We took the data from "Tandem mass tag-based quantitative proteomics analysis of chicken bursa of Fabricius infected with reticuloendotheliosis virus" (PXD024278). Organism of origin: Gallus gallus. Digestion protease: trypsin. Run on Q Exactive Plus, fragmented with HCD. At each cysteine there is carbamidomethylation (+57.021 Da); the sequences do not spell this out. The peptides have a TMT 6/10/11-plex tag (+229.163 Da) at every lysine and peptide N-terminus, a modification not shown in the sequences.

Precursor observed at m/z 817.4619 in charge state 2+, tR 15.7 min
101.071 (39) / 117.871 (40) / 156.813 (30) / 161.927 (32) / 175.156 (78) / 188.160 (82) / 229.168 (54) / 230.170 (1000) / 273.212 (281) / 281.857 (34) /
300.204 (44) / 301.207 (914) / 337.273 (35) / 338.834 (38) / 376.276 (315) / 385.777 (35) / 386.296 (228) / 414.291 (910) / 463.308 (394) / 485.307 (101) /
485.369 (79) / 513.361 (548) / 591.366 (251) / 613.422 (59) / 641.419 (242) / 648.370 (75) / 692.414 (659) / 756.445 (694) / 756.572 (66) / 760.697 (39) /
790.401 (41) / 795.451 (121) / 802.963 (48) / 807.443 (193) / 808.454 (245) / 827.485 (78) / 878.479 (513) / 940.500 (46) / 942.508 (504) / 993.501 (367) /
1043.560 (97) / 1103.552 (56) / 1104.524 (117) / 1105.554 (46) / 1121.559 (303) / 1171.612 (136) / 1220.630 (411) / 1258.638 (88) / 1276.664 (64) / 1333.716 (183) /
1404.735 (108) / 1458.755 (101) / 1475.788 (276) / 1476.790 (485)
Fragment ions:
y1 +K 376.276
y2 +S 463.308
y3 +Q 591.366
y4 +T 692.414
y5 +D 807.443
y6 +A 878.479
y7 +D 993.501
y8 +Q 1121.559
y9 +V 1220.630
y10 +I 1333.716
b1 +A 301.207
b2 +I 414.291
b3 +V 513.361
b4 +Q 641.419
b5 +D 756.445
b6 +A 827.485
b7 +D 942.508
b8 +T 1043.560
b9 +Q 1171.612
b10 +S 1258.638
y8-H2O 1103.552
a1 273.212
a2 386.296
a3 485.369
a4 613.422
p-H2O++ 808.454
Q immonium 101.071
tag ion 230.170
Peptide: AIVQDADTQSK (99%)
Mods: only the fixed ones | Calculated monoisotopic mass: 1632.9088 Da | Matched intensity: 81% | Bonds covered: 10 of 10 | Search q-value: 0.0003 | From protein: Dynactin subunit 2 (DCTN2, Q9PTG6) | Residues: 303-313 | Precursor neutral mass: 1632.909 Da | Order not shown by the fragments: none